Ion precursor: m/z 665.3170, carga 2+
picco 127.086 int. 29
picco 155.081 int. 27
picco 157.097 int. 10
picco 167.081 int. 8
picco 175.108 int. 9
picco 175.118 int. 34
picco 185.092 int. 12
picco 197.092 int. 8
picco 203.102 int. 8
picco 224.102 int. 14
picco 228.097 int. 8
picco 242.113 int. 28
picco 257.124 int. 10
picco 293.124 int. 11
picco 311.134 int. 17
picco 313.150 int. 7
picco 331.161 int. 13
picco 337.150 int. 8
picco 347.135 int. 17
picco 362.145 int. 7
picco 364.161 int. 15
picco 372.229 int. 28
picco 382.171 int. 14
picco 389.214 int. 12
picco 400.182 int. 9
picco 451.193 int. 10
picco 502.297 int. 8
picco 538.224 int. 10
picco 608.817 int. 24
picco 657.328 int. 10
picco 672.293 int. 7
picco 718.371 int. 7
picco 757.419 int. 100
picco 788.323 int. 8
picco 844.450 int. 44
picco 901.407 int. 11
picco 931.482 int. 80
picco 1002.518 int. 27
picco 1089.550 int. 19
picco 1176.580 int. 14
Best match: TTGAVLDSGDGVTH [85%]
Modified residues: none
Molecular formula: C54H88N16O23
Calculated mass: 1328.6208 Da
Precursor error: -1.0 ppm
Intensity explained: 13%
Backbone bonds with an ion: 4 of 13
Neutral mass: 1328.619 Da
Specificity: one end was not made by the enzyme
Stretches of unproven order: G3-A4, V5-D7, S8-V12, T13-H14
What each peak is:
picco 127.086 int. 29 <none>
picco 155.081 int. 27 <none>
picco 157.097 int. 10 <none>
picco 167.081 int. 8 <none>
picco 175.108 int. 9 <a2>
picco 175.118 int. 34 <none>
picco 185.092 int. 12 <b2-H2O>
picco 197.092 int. 8 <none>
picco 203.102 int. 8 <b2>
picco 224.102 int. 14 <none>
picco 228.097 int. 8 <none>
picco 242.113 int. 28 <b3-H2O>
picco 257.124 int. 10 <y2>
picco 293.124 int. 11 <none>
picco 311.134 int. 17 <none>
picco 313.150 int. 7 <b4-H2O>
picco 331.161 int. 13 <b4>
picco 337.150 int. 8 <none>
picco 347.135 int. 17 <none>
picco 362.145 int. 7 <none>
picco 364.161 int. 15 <none>
picco 372.229 int. 28 <none>
picco 382.171 int. 14 <none>
picco 389.214 int. 12 <none>
picco 400.182 int. 9 <none>
picco 451.193 int. 10 <none>
picco 502.297 int. 8 <none>
picco 538.224 int. 10 <none>
picco 608.817 int. 24 <none>
picco 657.328 int. 10 <none>
picco 672.293 int. 7 <y7>
picco 718.371 int. 7 <none>
picco 757.419 int. 100 <none>
picco 788.323 int. 8 <none>
picco 844.450 int. 44 <none>
picco 901.407 int. 11 <none>
picco 931.482 int. 80 <none>
picco 1002.518 int. 27 <none>
picco 1089.550 int. 19 <none>
picco 1176.580 int. 14 <none>

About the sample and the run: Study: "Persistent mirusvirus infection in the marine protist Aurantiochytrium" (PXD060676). The sample: organism: Aurantiochytrium limacinum; strain: ATCC MYA-1381. Proteins were cut into peptides with trypsin. These are HCD spectra acquired on Orbitrap Fusion Lumos.